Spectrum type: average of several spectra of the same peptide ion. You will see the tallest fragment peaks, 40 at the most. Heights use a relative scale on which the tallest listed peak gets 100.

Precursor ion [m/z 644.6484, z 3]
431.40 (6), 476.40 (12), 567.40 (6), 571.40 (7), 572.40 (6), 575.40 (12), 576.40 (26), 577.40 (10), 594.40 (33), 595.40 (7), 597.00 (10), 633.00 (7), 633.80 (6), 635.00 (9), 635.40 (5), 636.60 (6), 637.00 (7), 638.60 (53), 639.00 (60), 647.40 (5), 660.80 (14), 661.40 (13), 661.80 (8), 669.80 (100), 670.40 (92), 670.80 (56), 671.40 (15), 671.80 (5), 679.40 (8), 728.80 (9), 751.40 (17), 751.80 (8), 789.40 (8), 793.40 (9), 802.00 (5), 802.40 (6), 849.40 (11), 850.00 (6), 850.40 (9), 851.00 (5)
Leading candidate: TDITYPTGFM(+15.99)DVVSIEK
Est. probability: 0.90
Mods: oxidation on M10
Elemental formula: C86H134N18O30S
Share of listed intensity explained: 46%
Backbone bonds with an ion: 7 of 16
Protein match: Small ribosomal subunit protein eS4 (rps4x, Q642H9)
Location: 78-94
Species: Danio rerio
Order taken from the database: T1-I3, P6-G8, F9-M10, D11-V12, S14-K17
Annotated peaks: 476.40 -> y(4); 575.40 -> y(5); 789.40 -> y(7); 669.80 -> y(12)²⁺; 751.40 -> y(13)²⁺; 802.00 -> y(14)²⁺; 431.40 -> b(4); 594.40 -> b(5); 849.40 -> b(8); 679.40 -> b(12)²⁺; 728.80 -> b(13)²⁺; 576.40 -> b(5)-H2O; 639.00 -> precursor-H2O³⁺; 577.40 -> b(5)-H2O+i; 595.40 -> b(5)+i

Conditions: In terms of species, the sample is from Danio rerio. These are CID spectra. MS2 resolution: low (0.5 m/z tolerance).